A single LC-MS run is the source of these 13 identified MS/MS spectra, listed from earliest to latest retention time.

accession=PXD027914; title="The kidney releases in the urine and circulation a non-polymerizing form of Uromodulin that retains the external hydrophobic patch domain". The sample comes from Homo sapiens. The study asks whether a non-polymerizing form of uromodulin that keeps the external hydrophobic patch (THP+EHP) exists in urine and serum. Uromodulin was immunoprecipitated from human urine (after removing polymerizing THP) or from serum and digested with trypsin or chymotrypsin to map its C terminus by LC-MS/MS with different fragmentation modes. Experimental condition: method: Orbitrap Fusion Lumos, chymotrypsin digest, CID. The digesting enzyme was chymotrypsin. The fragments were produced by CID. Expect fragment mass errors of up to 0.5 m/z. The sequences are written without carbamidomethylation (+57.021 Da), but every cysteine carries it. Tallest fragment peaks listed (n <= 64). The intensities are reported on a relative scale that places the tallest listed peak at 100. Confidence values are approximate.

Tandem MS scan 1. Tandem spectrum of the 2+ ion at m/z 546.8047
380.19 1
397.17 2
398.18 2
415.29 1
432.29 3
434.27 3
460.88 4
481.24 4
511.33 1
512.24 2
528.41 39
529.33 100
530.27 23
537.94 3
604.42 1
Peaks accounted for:
y(8)(2+)	460.88
prec-18(2+)	537.94
Proposed peptides:
- GDSTKSRTKL (prob. 90%)
Calculated mass: 1091.5935 Da
Explained intensity: 4%
Stretches of unproven order: G1-D2, S3-L10

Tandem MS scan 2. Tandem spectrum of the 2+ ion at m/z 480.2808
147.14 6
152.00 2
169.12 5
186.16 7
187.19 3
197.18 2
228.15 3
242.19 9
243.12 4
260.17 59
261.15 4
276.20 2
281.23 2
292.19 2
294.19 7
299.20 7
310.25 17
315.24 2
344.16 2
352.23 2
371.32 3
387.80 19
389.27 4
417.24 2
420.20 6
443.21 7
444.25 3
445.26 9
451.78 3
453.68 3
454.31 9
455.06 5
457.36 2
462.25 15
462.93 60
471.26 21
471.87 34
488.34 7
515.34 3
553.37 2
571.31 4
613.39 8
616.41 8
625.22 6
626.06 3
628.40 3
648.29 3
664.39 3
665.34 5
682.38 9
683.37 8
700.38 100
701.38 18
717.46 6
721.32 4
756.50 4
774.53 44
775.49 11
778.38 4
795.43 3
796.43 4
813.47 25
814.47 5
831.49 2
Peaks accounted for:
y(1)	147.14
y(2)	260.17
y(3)	389.27
y(4)	488.34
y(5)	616.41
y(6)	717.46
y(7)	774.53
y(7)(2+)	387.80
y(8)(2+)	451.78
b(2)	186.16
b(4)	344.16
b(6)	571.31
b(7)	700.38
b(8)	813.47
y(2)-18	242.19
y(3)-18	371.32
y(7)-18	756.50
b(2)-17	169.12
b(5)-18	454.31
b(6)-18	553.37
b(7)-18	682.38
b(8)-18	795.43
b(8)-17	796.43
b(7) M+1	701.38
y(7) M+1	775.49
b(8) M+1	814.47
Proposed peptides:
- GQGTKVEIK (prob. 99%)
Calculated mass: 958.5447 Da
Explained intensity: 57%
Stretches of unproven order: none

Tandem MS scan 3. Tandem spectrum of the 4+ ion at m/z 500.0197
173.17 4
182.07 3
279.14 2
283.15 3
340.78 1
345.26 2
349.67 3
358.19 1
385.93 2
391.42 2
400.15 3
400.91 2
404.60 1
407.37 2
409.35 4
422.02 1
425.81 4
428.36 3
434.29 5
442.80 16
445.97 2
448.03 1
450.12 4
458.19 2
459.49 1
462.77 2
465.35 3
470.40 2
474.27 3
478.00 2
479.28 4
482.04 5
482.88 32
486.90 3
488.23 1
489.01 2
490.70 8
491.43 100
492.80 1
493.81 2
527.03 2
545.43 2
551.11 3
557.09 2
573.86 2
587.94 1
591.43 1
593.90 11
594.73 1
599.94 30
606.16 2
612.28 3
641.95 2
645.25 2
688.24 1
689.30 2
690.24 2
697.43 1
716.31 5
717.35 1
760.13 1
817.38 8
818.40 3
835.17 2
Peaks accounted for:
y(1)	182.07
y(11)(2+)	641.95
y(15)(3+)	599.94
y(15)-18(3+)	593.90
a(2)	173.17
Proposed peptides:
- SIKEKETEKSQSSKKPY (prob. 99%)
Calculated mass: 1996.0477 Da
Explained intensity: 15%
Stretches of unproven order: S1-I2, K3-E6, T7-P16

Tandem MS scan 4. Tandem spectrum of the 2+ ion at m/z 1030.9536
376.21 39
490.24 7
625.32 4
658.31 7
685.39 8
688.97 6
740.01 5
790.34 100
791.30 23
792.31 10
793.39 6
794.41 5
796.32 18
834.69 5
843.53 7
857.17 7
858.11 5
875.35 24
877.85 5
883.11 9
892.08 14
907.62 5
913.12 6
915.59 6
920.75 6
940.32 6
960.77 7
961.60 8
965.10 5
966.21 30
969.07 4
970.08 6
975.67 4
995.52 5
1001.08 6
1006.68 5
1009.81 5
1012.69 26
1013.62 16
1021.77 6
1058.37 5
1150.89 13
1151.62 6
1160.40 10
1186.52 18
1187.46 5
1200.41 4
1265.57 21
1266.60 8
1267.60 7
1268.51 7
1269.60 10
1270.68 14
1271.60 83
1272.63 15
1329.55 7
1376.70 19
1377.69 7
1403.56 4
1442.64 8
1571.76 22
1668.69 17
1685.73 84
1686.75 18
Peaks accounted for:
y(3)	376.21
y(4)	490.24
y(10)	1186.52
y(12)	1403.56
b(6)	658.31
b(8)	875.35
b(11)	1200.41
b(13)	1442.64
b(14)	1571.76
b(15)	1685.73
b(16)(2+)	892.08
b(15)-17	1668.69
y(10) M+1	1187.46
b(15) M+1	1686.75
Proposed peptides:
- IRGSEDGCPNNELENPPY (prob. 99%)
Calculated mass: 2059.8905 Da
Explained intensity: 31%
Stretches of unproven order: I1-D6, G7-C8, P9-N11, E12-L13, P17-Y18

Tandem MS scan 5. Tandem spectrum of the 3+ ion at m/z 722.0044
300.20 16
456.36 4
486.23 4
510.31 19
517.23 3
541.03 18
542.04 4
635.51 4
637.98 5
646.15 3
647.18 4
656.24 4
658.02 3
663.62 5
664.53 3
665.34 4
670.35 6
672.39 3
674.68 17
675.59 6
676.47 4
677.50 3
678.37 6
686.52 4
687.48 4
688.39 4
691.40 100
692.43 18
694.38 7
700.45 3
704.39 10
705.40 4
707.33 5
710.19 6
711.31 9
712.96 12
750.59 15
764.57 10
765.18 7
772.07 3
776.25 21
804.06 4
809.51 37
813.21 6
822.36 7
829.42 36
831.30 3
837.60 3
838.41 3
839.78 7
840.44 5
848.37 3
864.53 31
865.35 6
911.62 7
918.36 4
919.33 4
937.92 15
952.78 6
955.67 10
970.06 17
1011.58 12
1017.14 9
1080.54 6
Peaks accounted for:
y(4)	486.23
b(5)	517.23
b(7)	711.31
b(8)	840.44
b(20)(2+)	1017.14
b(8)-18	822.36
Proposed peptides:
- RASSDPPEAPCTGPPSAPQEL (prob. 90%)
Calculated mass: 2162.9902 Da
Explained intensity: 6%
Stretches of unproven order: R1-D5, A9-A17, P18-E20

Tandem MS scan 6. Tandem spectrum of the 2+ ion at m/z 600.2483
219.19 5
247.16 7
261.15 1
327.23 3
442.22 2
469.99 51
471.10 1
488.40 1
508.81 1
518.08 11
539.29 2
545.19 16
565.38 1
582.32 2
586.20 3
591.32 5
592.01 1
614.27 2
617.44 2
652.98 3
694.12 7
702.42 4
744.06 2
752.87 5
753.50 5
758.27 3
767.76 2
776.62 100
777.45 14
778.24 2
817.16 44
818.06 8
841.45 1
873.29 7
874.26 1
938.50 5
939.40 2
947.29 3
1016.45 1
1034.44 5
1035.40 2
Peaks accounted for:
y(5)	586.20
y(7)	758.27
y(8)	873.29
b(3)	327.23
b(4)	442.22
b(6)	614.27
b(9)	947.29
b(10)	1034.44
prec-18(2+)	591.32
y(8) M+1	874.26
b(10) M+1	1035.40
Proposed peptides:
- NIVDGDGM[+15.9949]ESF (prob. 90%)
Calculated mass: 1198.4812 Da
Explained intensity: 10%
Stretches of unproven order: N1-V3, G5-D6, G7-E9

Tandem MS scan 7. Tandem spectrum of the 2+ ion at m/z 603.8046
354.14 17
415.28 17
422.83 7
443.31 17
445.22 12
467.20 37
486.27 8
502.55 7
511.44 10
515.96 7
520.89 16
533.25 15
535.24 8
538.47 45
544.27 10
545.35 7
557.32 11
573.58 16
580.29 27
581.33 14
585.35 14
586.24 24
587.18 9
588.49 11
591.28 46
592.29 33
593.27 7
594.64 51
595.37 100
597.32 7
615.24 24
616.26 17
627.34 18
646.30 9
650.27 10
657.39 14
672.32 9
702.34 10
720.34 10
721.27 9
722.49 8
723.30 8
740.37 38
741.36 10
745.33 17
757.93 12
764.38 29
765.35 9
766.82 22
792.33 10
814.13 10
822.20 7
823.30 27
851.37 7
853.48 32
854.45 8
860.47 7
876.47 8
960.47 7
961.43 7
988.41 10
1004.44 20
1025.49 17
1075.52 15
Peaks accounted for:
y(3)	354.14
y(4)	467.20
y(5)	580.29
y(8)	851.37
b(7)	627.34
b(8)	740.37
b(9)	853.48
b(11)	1025.49
b(8)-17	723.30
a(5)	443.31
prec-18(2+)	594.64
y(5) M+1	581.33
b(8) M+1	741.36
b(9) M+1	854.45
Proposed peptides:
- NGALDGVILGDY (prob. 90%)
Calculated mass: 1205.5928 Da
Explained intensity: 28%
Stretches of unproven order: N1-L4, D5-V7, G10-D11

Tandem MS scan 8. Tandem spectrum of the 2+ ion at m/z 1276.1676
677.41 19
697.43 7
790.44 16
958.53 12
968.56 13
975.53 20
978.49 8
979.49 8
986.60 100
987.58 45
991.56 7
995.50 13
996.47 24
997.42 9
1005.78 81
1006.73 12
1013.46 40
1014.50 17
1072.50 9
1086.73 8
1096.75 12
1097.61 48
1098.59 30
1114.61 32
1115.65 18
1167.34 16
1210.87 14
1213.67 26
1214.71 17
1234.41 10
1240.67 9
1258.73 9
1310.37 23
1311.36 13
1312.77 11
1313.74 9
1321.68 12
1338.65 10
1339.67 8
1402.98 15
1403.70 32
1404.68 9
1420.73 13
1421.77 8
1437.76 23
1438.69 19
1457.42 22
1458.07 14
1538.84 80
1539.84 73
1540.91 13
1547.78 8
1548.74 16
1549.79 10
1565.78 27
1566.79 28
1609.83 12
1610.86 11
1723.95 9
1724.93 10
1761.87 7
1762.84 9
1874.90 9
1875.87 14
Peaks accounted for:
y(7)	677.41
y(8)	790.44
y(10)	986.60
y(11)	1114.61
y(12)	1213.67
y(13)	1312.77
y(15)	1538.84
y(16)	1609.83
y(17)	1723.95
b(10)	1013.46
b(13)	1338.65
b(14)	1437.76
b(15)	1565.78
b(17)	1761.87
b(18)	1874.90
b(23)(2+)	1167.34
y(10)-18	968.56
y(11)-17	1097.61
b(10)-18	995.50
b(10)-17	996.47
b(13)-17	1321.68
b(14)-17	1420.73
b(15)-18	1547.78
b(15)-17	1548.74
y(10) M+1	987.58
b(10)-17 M+1	997.42
b(10) M+1	1014.50
y(11)-17 M+1	1098.59
y(11) M+1	1115.65
y(12) M+1	1214.71
y(13) M+1	1313.74
b(13) M+1	1339.67
b(14)-17 M+1	1421.77
b(14) M+1	1438.69
y(15) M+1	1539.84
b(15)-17 M+1	1549.79
b(15) M+1	1566.79
y(16) M+1	1610.86
y(17) M+1	1724.93
b(17) M+1	1762.84
Proposed peptides:
- VSLLDANDNAPEVVQPVLSDGKASL (prob. 90%)
Calculated mass: 2550.3177 Da
Explained intensity: 70%
Stretches of unproven order: V1-D8, P11-E12, P16-V17, S19-A23, S24-L25

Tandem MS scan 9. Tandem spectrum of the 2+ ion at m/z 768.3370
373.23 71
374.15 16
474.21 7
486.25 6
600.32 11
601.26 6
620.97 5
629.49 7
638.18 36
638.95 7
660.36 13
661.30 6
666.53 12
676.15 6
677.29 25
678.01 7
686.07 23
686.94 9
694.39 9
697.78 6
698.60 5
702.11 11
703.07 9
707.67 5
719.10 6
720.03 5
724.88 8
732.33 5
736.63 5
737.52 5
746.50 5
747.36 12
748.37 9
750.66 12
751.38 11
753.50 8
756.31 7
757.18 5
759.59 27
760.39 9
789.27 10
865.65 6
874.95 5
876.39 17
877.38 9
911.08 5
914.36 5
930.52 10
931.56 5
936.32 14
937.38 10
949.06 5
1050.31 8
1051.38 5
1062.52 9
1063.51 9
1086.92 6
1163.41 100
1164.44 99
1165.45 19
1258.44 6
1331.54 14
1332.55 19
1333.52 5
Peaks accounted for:
y(3)	373.23
y(4)	486.25
y(6)	600.32
y(7)	747.36
y(8)	876.39
y(9)	1062.52
b(4)	474.21
b(5)	660.36
b(6)	789.27
b(7)	936.32
b(9)	1050.31
b(10)	1163.41
b(12)	1331.54
prec-18(2+)	759.59
y(3) M+1	374.15
y(6) M+1	601.26
b(5) M+1	661.30
y(8) M+1	877.38
b(7) M+1	937.38
b(9) M+1	1051.38
Proposed peptides:
- ICAEWEM[+15.9949]GGLPAW (prob. 99%)
Calculated mass: 1534.6585 Da
Explained intensity: 44%
Stretches of unproven order: I1-E4, P11-A12

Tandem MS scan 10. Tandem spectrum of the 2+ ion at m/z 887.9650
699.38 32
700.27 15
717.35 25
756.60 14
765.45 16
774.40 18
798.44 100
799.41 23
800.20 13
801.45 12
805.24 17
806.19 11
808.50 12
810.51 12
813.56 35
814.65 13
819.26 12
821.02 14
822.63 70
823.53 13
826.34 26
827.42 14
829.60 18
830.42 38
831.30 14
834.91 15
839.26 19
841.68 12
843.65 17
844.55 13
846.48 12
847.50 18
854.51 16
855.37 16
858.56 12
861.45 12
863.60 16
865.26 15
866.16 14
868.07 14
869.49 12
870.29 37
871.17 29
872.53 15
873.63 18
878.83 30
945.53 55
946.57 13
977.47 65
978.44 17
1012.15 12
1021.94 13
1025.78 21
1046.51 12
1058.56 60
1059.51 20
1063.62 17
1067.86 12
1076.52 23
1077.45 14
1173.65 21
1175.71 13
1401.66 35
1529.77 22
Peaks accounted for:
y(7)	717.35
y(8)	830.42
y(9)	977.47
y(10)	1076.52
y(11)	1175.71
b(7)	699.38
b(8)	798.44
b(9)	945.53
b(10)	1058.56
b(11)	1173.65
b(13)	1401.66
b(15)	1529.77
b(16)(2+)	822.63
prec-18(2+)	878.83
b(8) M+1	799.41
y(8) M+1	831.30
b(9) M+1	946.57
y(9) M+1	978.44
y(10) M+1	1077.45
Proposed peptides:
- KASPSEVVFLDDIGANL (prob. 99%)
Calculated mass: 1773.9149 Da
Explained intensity: 48%
Stretches of unproven order: K1-E6, D12-I13, G14-A15

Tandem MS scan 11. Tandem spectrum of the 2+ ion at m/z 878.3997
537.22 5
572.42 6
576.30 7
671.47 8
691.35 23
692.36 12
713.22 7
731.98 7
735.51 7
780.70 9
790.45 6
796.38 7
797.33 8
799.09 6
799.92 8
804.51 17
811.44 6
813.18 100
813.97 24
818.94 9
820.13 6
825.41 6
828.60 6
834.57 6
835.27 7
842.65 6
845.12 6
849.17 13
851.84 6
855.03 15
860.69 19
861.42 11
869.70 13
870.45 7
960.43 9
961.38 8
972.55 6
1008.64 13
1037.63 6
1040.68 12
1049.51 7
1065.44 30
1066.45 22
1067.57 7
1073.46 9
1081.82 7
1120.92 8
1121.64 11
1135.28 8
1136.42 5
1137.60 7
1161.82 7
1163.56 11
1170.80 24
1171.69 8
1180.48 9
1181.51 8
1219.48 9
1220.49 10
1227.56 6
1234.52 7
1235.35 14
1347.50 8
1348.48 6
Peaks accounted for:
y(4)	537.22
y(6)	796.38
y(9)	1065.44
y(10)	1180.48
b(5)	576.30
b(6)	691.35
b(9)	960.43
b(11)	1219.48
b(12)	1347.50
prec-18(2+)	869.70
b(6) M+1	692.36
y(9) M+1	1066.45
y(10) M+1	1181.51
b(12) M+1	1348.48
Proposed peptides:
- FISIDDPGDCVQNYL (prob. 99%)
Calculated mass: 1754.7822 Da
Explained intensity: 24%
Stretches of unproven order: F1-D5, P7-D9, C10-V11, N13-L15

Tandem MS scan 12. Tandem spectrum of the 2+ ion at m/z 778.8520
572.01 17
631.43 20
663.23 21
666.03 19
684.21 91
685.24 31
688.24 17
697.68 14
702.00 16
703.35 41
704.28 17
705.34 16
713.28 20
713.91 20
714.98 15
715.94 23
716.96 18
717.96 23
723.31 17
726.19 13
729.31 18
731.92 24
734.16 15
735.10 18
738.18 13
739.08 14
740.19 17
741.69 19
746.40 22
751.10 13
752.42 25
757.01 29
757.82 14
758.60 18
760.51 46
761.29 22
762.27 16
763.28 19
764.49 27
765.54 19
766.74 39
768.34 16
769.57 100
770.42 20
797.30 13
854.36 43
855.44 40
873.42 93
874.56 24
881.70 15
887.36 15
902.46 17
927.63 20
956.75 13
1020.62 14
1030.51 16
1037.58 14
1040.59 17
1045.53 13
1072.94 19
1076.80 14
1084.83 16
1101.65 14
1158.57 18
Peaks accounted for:
y(6)	684.21
y(7)	797.30
y(8)	854.36
b(6)	703.35
b(8)	873.42
b(10)	1045.53
b(11)	1158.57
prec-18(2+)	769.57
y(6) M+1	685.24
b(6) M+1	704.28
b(8) M+1	874.56
Proposed peptides:
- IM[+15.9949]VDDLGIGDLGCY (prob. 90%)
Calculated mass: 1555.6898 Da
Explained intensity: 32%
Stretches of unproven order: I1-L6, G9-D10, G12-Y14

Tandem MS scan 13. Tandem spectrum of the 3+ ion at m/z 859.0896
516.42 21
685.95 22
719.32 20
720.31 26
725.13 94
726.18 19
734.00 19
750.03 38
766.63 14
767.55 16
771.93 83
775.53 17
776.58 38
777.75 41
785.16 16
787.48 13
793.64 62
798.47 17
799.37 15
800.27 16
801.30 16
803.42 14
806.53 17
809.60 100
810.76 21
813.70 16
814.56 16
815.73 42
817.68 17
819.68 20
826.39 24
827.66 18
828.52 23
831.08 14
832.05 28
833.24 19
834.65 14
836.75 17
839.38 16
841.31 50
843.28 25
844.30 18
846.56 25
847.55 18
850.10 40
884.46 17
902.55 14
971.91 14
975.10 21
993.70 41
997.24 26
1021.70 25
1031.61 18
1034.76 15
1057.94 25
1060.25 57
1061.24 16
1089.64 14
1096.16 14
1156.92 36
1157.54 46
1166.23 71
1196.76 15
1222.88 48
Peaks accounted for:
b(8)	884.46
b(9)	1031.61
b(12)(2+)	685.95
b(14)(2+)	750.03
b(15)(2+)	793.64
b(19)(2+)	993.70
b(23)(2+)	1166.23
b(24)(2+)	1222.88
b(9)(2+) or y(5)-17	516.42
Proposed peptides:
- ESRLPDSVFPLEGASDADVGSNSIL (prob. 90%)
Calculated mass: 2574.2449 Da
Explained intensity: 19%
Stretches of unproven order: E1-V8, P10-E12, G13-A14, D16-V19, G20-S23